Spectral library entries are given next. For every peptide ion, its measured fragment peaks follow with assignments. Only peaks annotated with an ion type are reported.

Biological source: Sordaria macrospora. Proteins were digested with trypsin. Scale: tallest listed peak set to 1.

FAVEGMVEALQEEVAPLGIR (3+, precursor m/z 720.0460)
mz:171.114 | intensity:0.02 | ann:internal AV
mz:175.119 | intensity:0.08 | ann:y1
mz:191.118 | intensity:0.08 | ann:a2
mz:219.113 | intensity:0.18 | ann:b2
mz:229.118 | intensity:0.08 | ann:internal VE
mz:241.081 | intensity:0.10 | ann:internal EE-H2O
mz:242.151 | intensity:0.07 | ann:internal LQ
mz:258.109 | intensity:0.08 | ann:internal QE
mz:259.091 | intensity:0.06 | ann:internal EE
mz:268.166 | intensity:0.04 | ann:internal VAP
mz:300.156 | intensity:0.03 | ann:internal AVE
mz:313.189 | intensity:0.02 | ann:internal ALQ
mz:318.112 | intensity:0.02 | ann:internal EGM
mz:318.181 | intensity:0.05 | ann:b3
mz:345.224 | intensity:0.05 | ann:y3
mz:369.141 | intensity:0.02 | ann:internal QEE-H2O
mz:387.153 | intensity:0.05 | ann:internal QEE
mz:417.179 | intensity:0.03 | ann:internal VEGM
mz:442.233 | intensity:0.02 | ann:internal EALQ
mz:447.226 | intensity:0.04 | ann:b4
mz:458.308 | intensity:0.04 | ann:y4
mz:538.335 | intensity:0.06 | ann:y5-NH3
mz:555.362 | intensity:1.00 | ann:y5
mz:609.376 | intensity:0.02 | ann:y6-NH3
mz:617.267 | intensity:0.05 | ann:b6-H2O
mz:626.398 | intensity:0.72 | ann:y6
mz:635.284 | intensity:0.13 | ann:b6
mz:725.467 | intensity:0.52 | ann:y7
mz:734.351 | intensity:0.09 | ann:b7
mz:854.509 | intensity:0.44 | ann:y8
mz:863.402 | intensity:0.15 | ann:b8
mz:934.437 | intensity:0.20 | ann:b9
mz:965.536 | intensity:0.05 | ann:y9-H2O
mz:983.555 | intensity:0.49 | ann:y9
mz:1047.507 | intensity:0.08 | ann:b10
mz:1093.610 | intensity:0.10 | ann:y10-H2O
mz:1094.596 | intensity:0.07 | ann:y10-NH3
mz:1111.615 | intensity:0.15 | ann:y10
mz:1224.693 | intensity:0.02 | ann:y11
Confidence in the match: 99%

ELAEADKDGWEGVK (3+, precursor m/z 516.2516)
mz:129.102 | intensity:0.74 | ann:y1-H2O
mz:130.086 | intensity:0.24 | ann:y1-NH3
mz:147.113 | intensity:0.45 | ann:y1
mz:159.077 | intensity:0.03 | ann:internal AD-CO
mz:159.092 | intensity:0.13 | ann:imm(W)
mz:173.092 | intensity:0.42 | ann:internal AE-CO
mz:183.076 | intensity:0.03 | ann:internal AE-H2O
mz:185.127 | intensity:0.02 | ann:internal LA
mz:187.071 | intensity:0.05 | ann:internal AD
mz:201.087 | intensity:0.69 | ann:internal AE
mz:215.139 | intensity:0.77 | ann:a2
mz:243.134 | intensity:0.11 | ann:b2
mz:246.181 | intensity:0.07 | ann:y2
mz:272.124 | intensity:0.08 | ann:internal AEA
mz:296.161 | intensity:0.19 | ann:b3-H2O
mz:303.202 | intensity:0.45 | ann:y3
mz:315.165 | intensity:0.03 | ann:internal ADK
mz:414.234 | intensity:0.08 | ann:y4-H2O
mz:425.206 | intensity:0.04 | ann:b4-H2O
mz:430.194 | intensity:0.08 | ann:internal ADKD
mz:432.247 | intensity:0.23 | ann:y4
mz:459.737 | intensity:0.18 | ann:y8 2+
mz:543.761 | intensity:0.06 | ann:y10-H2O 2+
mz:608.285 | intensity:0.30 | ann:y11-H2O 2+
mz:617.290 | intensity:0.13 | ann:y11 2+
mz:618.326 | intensity:0.08 | ann:y5
mz:675.346 | intensity:0.53 | ann:y6
mz:772.363 | intensity:0.09 | ann:y7-H2O
mz:790.372 | intensity:1.00 | ann:y7
mz:900.465 | intensity:0.02 | ann:y8-H2O
mz:918.470 | intensity:0.27 | ann:y8
mz:1033.494 | intensity:0.18 | ann:y9
mz:1104.525 | intensity:0.82 | ann:y10
mz:1304.611 | intensity:0.55 | ann:y12
Confidence in the match: 99%